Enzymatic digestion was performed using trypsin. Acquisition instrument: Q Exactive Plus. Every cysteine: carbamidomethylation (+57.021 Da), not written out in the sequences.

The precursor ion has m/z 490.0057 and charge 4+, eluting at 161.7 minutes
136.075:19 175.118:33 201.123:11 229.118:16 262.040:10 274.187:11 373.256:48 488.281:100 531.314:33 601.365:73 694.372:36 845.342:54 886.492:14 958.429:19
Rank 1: GHYTEGAELIDAVLDVVR (prob. 0.90)
Modified residues: none
Molecular formula: C86H137N23O29
Calculated monoisotopic mass: 1955.9953 Da
Share of listed intensity explained: 83%
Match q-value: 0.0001
Observed mass: 1955.994 Da
Order not fixed by the main ion series: G1-E8, D11-V13
Peak identities: 175.118: y1, 274.187: y2, 373.256: y3, 488.281: y4, 601.365: y5, 886.492: y8, 845.342: b8, 958.429: b9, 201.123: int ID-CO, 229.118: int ID, 136.075: immonium Y